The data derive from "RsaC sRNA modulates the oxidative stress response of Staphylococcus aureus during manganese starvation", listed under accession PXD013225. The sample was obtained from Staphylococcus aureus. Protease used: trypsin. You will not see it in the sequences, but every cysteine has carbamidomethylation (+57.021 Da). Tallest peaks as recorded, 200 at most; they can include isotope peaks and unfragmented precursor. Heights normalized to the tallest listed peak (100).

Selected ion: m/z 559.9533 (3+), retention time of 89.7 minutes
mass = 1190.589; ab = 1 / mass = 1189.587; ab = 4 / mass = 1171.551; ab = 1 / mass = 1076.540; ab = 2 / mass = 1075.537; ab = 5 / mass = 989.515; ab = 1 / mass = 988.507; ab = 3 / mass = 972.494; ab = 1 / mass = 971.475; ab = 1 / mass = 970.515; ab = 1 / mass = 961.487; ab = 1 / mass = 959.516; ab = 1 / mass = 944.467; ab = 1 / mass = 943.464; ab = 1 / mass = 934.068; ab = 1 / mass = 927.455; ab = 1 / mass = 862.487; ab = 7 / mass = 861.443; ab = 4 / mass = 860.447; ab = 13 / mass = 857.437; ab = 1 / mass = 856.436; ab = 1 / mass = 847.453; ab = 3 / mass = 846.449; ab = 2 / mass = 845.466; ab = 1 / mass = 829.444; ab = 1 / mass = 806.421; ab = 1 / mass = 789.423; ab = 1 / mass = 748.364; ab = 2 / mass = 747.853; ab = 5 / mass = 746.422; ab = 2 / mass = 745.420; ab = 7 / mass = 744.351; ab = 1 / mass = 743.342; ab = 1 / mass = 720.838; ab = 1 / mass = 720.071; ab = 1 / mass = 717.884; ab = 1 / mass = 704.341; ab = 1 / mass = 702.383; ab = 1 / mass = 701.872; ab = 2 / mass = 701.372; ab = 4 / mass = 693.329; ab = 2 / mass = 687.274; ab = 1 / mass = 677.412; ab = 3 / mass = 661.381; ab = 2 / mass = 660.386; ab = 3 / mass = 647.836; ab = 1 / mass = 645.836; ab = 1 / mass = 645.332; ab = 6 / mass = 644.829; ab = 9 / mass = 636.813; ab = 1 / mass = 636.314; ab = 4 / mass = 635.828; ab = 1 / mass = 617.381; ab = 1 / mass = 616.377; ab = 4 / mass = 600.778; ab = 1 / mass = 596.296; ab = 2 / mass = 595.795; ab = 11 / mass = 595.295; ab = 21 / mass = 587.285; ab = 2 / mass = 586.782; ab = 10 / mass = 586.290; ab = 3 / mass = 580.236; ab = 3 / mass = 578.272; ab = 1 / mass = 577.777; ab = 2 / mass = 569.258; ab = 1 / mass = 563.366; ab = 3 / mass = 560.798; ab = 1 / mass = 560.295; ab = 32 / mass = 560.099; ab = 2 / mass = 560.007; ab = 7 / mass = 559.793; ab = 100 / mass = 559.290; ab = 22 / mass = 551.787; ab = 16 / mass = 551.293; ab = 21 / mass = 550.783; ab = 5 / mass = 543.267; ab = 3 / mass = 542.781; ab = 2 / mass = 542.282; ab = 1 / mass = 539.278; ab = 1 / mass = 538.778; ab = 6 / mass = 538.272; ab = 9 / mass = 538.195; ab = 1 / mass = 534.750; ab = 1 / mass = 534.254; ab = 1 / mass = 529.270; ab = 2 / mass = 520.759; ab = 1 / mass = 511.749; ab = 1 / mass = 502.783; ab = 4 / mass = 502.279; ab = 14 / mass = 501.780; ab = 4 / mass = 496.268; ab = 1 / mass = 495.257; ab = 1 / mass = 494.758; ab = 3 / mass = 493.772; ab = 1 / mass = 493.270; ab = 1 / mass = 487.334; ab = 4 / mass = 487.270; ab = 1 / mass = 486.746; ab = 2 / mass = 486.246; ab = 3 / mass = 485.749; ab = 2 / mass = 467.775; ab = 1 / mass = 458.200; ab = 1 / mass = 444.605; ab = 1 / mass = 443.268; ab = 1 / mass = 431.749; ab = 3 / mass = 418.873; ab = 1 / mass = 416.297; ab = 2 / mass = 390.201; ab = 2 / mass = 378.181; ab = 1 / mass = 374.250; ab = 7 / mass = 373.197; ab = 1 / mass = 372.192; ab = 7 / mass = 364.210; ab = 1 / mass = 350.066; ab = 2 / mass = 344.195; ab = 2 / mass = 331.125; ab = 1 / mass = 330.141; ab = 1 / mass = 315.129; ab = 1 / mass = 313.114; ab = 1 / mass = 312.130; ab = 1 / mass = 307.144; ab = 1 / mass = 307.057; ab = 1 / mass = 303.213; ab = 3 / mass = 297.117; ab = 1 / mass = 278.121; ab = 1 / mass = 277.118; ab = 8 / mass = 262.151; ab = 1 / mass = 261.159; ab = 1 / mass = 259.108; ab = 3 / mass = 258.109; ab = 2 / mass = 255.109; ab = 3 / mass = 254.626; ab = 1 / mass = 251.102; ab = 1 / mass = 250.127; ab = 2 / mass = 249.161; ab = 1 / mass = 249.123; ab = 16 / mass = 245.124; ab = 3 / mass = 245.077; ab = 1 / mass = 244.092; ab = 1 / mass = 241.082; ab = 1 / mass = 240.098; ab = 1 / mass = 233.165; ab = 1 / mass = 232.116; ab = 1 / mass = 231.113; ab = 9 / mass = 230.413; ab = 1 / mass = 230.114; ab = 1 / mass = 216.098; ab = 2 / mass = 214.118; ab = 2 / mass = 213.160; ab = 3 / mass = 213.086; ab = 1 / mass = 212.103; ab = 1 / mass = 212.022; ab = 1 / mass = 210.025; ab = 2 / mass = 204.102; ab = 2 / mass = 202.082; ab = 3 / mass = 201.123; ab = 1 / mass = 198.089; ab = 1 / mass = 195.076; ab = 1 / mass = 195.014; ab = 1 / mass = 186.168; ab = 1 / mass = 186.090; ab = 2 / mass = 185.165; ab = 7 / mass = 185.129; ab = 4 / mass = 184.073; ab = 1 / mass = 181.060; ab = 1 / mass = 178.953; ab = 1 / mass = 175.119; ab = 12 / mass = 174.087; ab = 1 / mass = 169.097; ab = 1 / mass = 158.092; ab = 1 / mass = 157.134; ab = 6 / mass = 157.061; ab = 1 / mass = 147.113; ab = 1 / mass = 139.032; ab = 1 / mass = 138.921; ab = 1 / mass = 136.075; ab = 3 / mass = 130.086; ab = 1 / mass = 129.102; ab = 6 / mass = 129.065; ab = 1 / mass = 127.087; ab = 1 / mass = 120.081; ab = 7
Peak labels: y10(2+) (595.30), a2 (249.12), y7 (860.45), y1 (175.12), y10(2+) 13C (595.80), y10-NH3(2+) (586.78), y11(2+) (644.83), y9(2+) (538.27), b2 (277.12), imm. F (120.08), y6 (745.42), y3 (374.25), b3-H2O (372.19), int LV-CO (185.17), y11(2+) 13C (645.33), int IA-CO (157.13), y9(2+) 13C (538.78), y9 (1075.54), y12(2+) (701.37), y5 (616.38), y10 (1189.59), y11-NH3(2+) (636.31), int IA (185.13), y4 (487.33), y7 13C (861.44), y8 (988.51), y8-NH3(2+) (486.25), int NS (202.08), int LV (213.16), y2 (303.21), y8(2+) (494.76), b2-H2O (259.11), b5-NH3 (586.29), y12(2+) 13C (701.87), y9 13C (1076.54), int VN (214.12), y9-H2O(2+) (529.27), int SQ (216.10), a2 13C (250.13), y8-H2O(2+) (485.75), y8-NH3(2+) 13C (486.75), y10-NH3(2+) 13C (587.29), b3 (390.20), y10(2+) 13C2 (596.30), y6 13C (746.42), y8-NH3 (971.48), y11-NH3(2+) 13C (636.81), y1-NH3 (158.09), y8 13C (989.52), int NSQ-H2O (312.13), int FL (261.16), int SQD (331.13), int NS-CO (174.09), y8(2+) 13C (495.26), y11(2+) 13C2 (645.84), int SQD-H2O (313.11), y6-H2O(2+) (364.21), y10 13C (1190.59), int FL-CO (233.17), y11-H2O(2+) (635.83), int LV-CO 13C (186.17), y9(2+) 13C2 (539.28), b2 13C (278.12), int NSQ (330.14), y5 13C (617.38), int QD (244.09), int DE (245.08), b3-H2O 13C (373.20), int SQ-H2O (198.09), int NS-H2O (184.07)
Putative peptide: EFLVNSQDEEIAKR - high
Molecular formula: C72H116N20O26; Calculated mass: 1676.8370 Da; Precursor error: +0.7 ppm; Backbone bonds with an ion: 12 of 13; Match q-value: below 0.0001; Neutral mass: 1676.838 Da
Looks chimeric with: DRGEWVISR [z=2] - y2 (262.15), b4 (458.20), y5 (660.39), y6 (789.42), y7 (846.45), b7 (856.44), b8 (943.46)